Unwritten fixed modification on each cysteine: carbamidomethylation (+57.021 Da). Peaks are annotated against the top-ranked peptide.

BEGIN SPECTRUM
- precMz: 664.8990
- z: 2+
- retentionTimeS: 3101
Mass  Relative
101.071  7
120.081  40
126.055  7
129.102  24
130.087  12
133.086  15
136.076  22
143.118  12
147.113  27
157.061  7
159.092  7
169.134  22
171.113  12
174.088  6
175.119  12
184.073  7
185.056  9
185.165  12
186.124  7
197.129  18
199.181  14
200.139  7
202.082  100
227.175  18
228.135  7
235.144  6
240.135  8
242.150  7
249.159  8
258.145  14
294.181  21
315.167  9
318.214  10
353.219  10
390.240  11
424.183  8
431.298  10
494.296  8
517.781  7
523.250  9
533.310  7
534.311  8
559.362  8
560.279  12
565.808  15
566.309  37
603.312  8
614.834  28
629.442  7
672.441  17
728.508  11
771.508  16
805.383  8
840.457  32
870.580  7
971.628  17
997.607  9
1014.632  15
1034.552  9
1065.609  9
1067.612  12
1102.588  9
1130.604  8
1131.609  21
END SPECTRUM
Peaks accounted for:
y1	147.113
y2	318.214
y3	431.298
y4	559.362
y5	672.441
y6	771.508
y7	870.580
y9	1014.632
b2	202.082
b3	315.167
y1-H2O	129.102
y1-NH3	130.087
y9-NH3	997.607
b2-H2O	184.073
b2-NH3	185.056
a2	174.088
int. LGS-H2O	240.135
int. LGS	258.145
imm(Q)	101.071
First choice: SNLGSVVLQLK(carb)K
Confidence: high, 90%
Modified residues: carbamylation on K11
Elemental formula: C58H105N17O18
Matched intensity: 35%
Source protein: ATP-dependent RNA helicase DHX15 (DHX15, O43143)
Location: 505-516
Taxon: Homo sapiens

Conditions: Organism: Homo sapiens. Cleaved with trypsin. Which instrument and fragmentation? Q Exactive HF and HCD.